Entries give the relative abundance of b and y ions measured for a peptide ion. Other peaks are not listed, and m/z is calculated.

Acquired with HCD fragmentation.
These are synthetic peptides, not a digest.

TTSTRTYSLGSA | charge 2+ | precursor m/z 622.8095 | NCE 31
177.09 90 y2
203.10 51 b2
234.11 49 y3
347.19 11 y4
434.22 10 y5
449.72 8 b8^2+
534.77 9 b10^2+
547.28 18 b5
572.29 6 y11^2+
578.29 9 b11^2+
648.33 9 b6
811.39 31 b7
854.44 6 y8
898.43 74 b8
955.48 16 y9
1011.51 100 b9
1042.52 73 y10
1068.53 87 b10
1143.56 4 y11
1155.56 7 b11

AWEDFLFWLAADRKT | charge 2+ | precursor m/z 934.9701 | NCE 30
120.07 2 y1
248.16 7 y2
258.12 92 b2
387.17 16 b3
404.26 47 y3
502.19 29 b4
519.29 34 y4
554.30 3 y9^2+
590.33 46 y5
610.84 3 y10^2+
649.26 28 b5
661.36 87 y6
684.38 7 y11^2+
741.89 6 y12^2+
762.35 21 b6
774.45 80 y7
806.41 9 y13^2+
875.44 3 b14^2+
899.45 5 y14^2+
909.41 14 b7
960.53 99 y8
1095.49 7 b8
1107.59 100 y9
1208.58 4 b9
1220.68 39 y10
1367.75 16 y11
1482.77 17 y12
1611.82 12 y13
1621.78 2 b13

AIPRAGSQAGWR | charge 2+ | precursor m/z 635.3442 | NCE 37
175.12 74 y1
185.13 15 b2
391.22 3 b8^2+
418.22 7 y3
438.28 8 b4
489.26 5 y4
543.28 100 y10^2+
599.83 7 y11^2+
617.32 5 y5
704.35 7 y6
761.37 22 y7
781.43 20 b8
832.41 66 y8
852.47 10 b9
909.49 40 b10
1085.56 3 y10
1095.57 12 b11

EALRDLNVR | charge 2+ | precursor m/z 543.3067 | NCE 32
175.12 100 y1
201.09 58 b2
386.72 24 y6^2+
443.27 37 y7^2+
456.25 3 b8^2+
470.27 3 b4
478.79 97 y8^2+
501.31 8 y4
616.34 8 y5
772.44 24 y6
885.53 8 y7
911.49 34 b8

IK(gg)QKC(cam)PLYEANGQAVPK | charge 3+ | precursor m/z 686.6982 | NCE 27
147.11 8 y1
244.17 100 y2
343.23 9 y3
356.23 13 b2
386.71 10 b5^2+
414.27 5 y4
435.24 27 b6^2+
457.24 2 y9^2+
484.29 11 b3
491.78 49 b7^2+
538.77 7 y10^2+
542.33 2 y5
573.31 38 b8^2+
599.35 23 y6
612.38 7 b4
637.83 33 b9^2+
643.84 15 y12^2+
673.35 18 b10^2+
713.39 43 y7
730.37 8 b11^2+
758.88 8 b12^2+
772.41 26 b5
784.43 66 y8
787.90 6 y14^2+
822.91 14 b13^2+
851.93 21 y15^2+
858.43 36 b14^2+
869.47 8 b6
907.96 23 b15^2+
913.47 78 y9
973.00 14 y16^2+
982.55 28 b7
1076.54 70 y10
1145.61 10 b8
1189.62 3 y11
1274.66 5 b9
1286.67 9 y12
1345.69 2 b10

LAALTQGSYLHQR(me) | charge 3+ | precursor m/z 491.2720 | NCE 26
185.13 44 b2
189.13 3 y1
256.17 24 b3
317.19 7 y2
365.70 2 y5^2+
369.25 2 b4
409.22 1 y6^2+
437.73 10 y7^2+
454.25 12 y3
501.76 16 y8^2+
552.28 81 y9^2+
567.34 7 y4
608.83 35 y10^2+
644.34 100 y11^2+
679.86 46 y12^2+
730.40 7 y5
817.43 7 y6
874.45 27 y7
1002.51 8 y8
1103.56 6 y9

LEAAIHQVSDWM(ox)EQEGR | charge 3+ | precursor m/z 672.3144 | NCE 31
175.12 12 y1
232.14 33 y2
243.13 95 b2
314.17 22 b3
361.18 23 y3
382.21 6 b7^2+
383.16 5 y6^2+
385.21 16 b4
476.20 6 y7^2+
489.24 43 y4
532.77 4 b10^2+
618.28 100 y5
635.35 14 b6
759.33 51 y12^2+
763.41 24 b7
765.32 52 y6
851.39 6 y14^2+
862.48 16 b8
886.90 70 y15^2+
951.40 59 y7
1064.54 51 b10
1066.43 17 y8
1153.46 42 y9
1250.62 12 b11
1252.53 31 y10
1380.58 22 y11

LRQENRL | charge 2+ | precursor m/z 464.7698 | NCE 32
132.10 2 y1
270.19 2 b2
398.25 3 b3
399.22 5 b6^2+
402.25 7 y3
408.23 100 y6^2+
527.29 9 b4
641.34 4 b5
659.35 7 y5

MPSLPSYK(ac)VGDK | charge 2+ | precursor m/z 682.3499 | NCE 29
147.11 3 y1
229.10 11 b2
316.13 19 b3
429.22 13 b4
468.25 14 y8^2+
524.79 3 y9^2+
588.34 5 y5
616.83 16 y11^2+
751.40 4 y6
838.43 7 y7
935.48 100 y8
1048.57 7 y9
1135.60 12 y10
1232.65 5 y11